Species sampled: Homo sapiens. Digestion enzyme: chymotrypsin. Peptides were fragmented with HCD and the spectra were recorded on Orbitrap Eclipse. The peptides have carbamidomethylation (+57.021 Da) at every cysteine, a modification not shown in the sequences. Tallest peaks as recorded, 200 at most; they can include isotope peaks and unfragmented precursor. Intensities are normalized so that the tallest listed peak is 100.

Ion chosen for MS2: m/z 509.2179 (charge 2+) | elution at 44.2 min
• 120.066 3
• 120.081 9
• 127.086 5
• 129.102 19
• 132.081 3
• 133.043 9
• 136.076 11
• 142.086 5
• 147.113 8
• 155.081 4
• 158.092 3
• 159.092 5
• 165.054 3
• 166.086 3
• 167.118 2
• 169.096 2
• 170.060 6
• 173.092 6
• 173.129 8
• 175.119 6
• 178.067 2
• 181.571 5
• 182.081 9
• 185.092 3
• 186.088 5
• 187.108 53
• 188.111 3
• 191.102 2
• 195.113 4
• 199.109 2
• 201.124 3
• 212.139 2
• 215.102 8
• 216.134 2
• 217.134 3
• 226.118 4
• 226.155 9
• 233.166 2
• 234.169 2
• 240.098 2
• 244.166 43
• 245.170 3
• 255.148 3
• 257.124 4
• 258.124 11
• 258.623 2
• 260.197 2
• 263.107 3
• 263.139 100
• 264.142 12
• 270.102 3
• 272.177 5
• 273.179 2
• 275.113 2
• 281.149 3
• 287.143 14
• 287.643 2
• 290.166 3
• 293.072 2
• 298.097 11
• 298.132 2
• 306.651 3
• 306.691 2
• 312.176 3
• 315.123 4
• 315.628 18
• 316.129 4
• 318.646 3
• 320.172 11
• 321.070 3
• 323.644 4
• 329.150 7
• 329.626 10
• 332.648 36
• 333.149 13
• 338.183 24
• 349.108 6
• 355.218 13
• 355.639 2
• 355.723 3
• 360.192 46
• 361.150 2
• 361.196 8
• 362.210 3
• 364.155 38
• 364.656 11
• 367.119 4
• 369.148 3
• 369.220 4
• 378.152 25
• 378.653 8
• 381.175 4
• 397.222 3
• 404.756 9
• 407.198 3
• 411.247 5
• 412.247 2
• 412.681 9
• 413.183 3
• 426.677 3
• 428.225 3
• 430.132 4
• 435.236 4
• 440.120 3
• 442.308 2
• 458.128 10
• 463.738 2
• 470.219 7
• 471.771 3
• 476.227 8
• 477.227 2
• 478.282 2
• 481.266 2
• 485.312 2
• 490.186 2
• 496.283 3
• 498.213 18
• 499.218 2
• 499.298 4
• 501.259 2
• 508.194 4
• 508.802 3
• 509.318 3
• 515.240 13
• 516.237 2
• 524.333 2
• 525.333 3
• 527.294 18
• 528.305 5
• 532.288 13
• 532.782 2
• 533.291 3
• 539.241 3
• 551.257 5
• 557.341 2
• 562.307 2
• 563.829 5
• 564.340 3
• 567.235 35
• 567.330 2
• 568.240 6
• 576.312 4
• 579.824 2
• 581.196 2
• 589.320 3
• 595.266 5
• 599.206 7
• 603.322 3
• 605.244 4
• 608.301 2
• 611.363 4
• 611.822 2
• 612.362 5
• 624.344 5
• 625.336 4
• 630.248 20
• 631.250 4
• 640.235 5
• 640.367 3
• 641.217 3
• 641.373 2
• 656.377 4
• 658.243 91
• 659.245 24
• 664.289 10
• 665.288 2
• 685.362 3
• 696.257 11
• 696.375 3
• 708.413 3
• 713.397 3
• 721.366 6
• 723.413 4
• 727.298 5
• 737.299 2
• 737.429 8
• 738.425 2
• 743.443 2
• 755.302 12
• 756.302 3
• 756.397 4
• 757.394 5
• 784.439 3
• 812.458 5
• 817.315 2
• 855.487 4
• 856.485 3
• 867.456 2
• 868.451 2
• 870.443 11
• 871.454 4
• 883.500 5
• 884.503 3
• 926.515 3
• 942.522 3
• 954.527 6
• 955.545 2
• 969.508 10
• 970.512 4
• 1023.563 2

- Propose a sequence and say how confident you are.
  SIHCCPPF, 0.99

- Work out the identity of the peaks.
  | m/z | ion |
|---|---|
| 120.081 | imm. F |
| 133.043 | imm. C(cam) |
| 166.086 | y1 |
| 173.129 | a2 |
| 201.124 | b2 |
| 263.139 | y2 |
| 264.142 | y2 M+1 |
| 320.172 | b3-18 |
| 329.626 | b5(2+) |
| 338.183 | b3 |
| 360.192 | y3 |
| 361.196 | y3 M+1 |
| 369.148 | b6-18(2+) |
| 378.152 | b6(2+) |
| 378.653 | b6(2+) M+1 |
| 426.677 | b7(2+) |
| 458.128 | int. HCC |
| 470.219 | a4 |
| 498.213 | b4 |
| 499.218 | b4 M+1 |
| 630.248 | a5 |
| 631.250 | a5 M+1 |
| 640.235 | b5-18 |
| 658.243 | b5 |
| 659.245 | b5 M+1 |
| 727.298 | a6 |
| 755.302 | b6 |
| 756.302 | b6 M+1 |
| 817.315 | y6 |

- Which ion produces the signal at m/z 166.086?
  m/z 166.086 is labelled y1, which refers to the last residue (F), charge 1+.

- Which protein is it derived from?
  Myelin-associated oligodendrocyte basic protein (MOBP, Q13875), residues 23 to 30.

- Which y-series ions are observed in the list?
  y1, y2, y3 and y6.

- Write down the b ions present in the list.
  b2, b3, b4, b5, b6 and b7.